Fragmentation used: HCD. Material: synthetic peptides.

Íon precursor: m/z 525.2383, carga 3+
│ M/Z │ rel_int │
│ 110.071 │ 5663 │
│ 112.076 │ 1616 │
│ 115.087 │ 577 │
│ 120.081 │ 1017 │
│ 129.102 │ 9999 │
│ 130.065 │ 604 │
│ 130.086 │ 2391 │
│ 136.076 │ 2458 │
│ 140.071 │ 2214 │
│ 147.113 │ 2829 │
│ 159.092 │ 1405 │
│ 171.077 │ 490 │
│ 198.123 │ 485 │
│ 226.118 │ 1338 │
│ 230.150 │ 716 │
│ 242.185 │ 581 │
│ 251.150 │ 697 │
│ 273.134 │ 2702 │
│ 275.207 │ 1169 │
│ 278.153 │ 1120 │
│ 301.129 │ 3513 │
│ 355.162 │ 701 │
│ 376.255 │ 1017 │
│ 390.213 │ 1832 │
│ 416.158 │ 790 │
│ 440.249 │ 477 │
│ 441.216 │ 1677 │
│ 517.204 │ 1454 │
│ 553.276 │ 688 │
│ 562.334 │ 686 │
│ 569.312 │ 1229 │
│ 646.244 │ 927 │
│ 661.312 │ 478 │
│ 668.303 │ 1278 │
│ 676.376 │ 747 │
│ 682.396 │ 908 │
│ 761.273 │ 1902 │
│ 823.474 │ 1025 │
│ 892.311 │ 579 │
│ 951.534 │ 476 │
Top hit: HYTDEDMLKYMK
Match probability: 99%
Chemical formula: C69H104N16O22S2
Calculated monoisotopic mass: 1572.6953 Da
Matched intensity: 64%
Backbone bonds with an ion: 9 of 11
Measured neutral mass: 1572.693 Da
Residues whose order the peaks leave open: H1-Y2, T3-D4
Fragment matches: 110.07 immonium H | 129.10 y1-18 | 130.09 y1-17 | 136.08 immonium Y | 147.11 y1 | 242.19 int. LK | 273.13 a2 | 278.15 y2 | 301.13 b2 | 441.22 y3 | 517.20 b4 | 569.31 y4 | 646.24 b5 | 682.40 y5 | 761.27 b6 | 892.31 b7